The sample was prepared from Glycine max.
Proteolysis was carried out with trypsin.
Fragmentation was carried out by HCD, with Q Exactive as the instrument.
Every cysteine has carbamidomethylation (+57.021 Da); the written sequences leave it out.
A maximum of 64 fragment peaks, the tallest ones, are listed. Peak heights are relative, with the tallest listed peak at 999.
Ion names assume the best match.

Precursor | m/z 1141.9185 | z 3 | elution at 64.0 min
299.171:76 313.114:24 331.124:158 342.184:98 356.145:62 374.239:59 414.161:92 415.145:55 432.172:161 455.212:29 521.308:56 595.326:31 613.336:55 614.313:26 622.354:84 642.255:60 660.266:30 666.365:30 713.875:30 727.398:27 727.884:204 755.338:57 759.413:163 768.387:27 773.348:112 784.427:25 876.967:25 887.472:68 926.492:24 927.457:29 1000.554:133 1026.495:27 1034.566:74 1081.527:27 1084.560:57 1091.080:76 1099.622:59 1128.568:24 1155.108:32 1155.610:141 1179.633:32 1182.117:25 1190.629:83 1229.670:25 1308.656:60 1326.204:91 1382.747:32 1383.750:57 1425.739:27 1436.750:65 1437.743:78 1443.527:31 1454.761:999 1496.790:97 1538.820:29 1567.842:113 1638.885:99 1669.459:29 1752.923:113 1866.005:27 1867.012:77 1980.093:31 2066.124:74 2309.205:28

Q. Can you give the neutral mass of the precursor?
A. 3422.734 Da, from (m/z − 1.00728) × 3.

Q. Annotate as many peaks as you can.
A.
299.17: internal-LNA
313.11: b(3)-H2O
331.12: b(3)
342.18: internal-PMI
356.15: internal-PEE
374.24: y(3)
414.16: b(4)-H2O
415.15: b(4)-NH3
432.17: b(4)
455.21: internal-PEEV
521.31: y(4)
613.34: internal-PMIGTL
622.35: y(5)
642.26: b(6)-H2O
660.27: b(6)
727.88: y(12)²⁺
755.34: b(7)-H2O
759.41: y(6)
773.35: b(7)
784.43: y(13)²⁺
876.97: y(15)²⁺
887.47: y(7)
1000.55: y(8)
1026.50: b(10)-H2O
1091.08: y(19)²⁺
1099.62: y(9)
1155.11: y(21)²⁺
1182.12: y(22)-NH3²⁺
1190.63: y(22)²⁺
1326.20: y(25)²⁺
1382.75: y(26)²⁺
1436.75: y(12)-H2O
1437.74: y(12)-NH3
1454.76: y(12)
1496.79: y(28)²⁺
1567.84: y(13)
1638.89: y(14)
1752.92: y(15)
1866.01: y(16)
2066.12: y(18)
2309.21: y(21)

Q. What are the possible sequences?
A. TNDTPMIGTLAGAN[Deamidated]SLLNALPEEVIQHTFNLK [98%]

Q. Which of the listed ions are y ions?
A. y3, y4, y5, y6, y7, y8, y9, y12, y13, y14, y15, y16, y18, y19, y21, y22, y25, y26 and y28.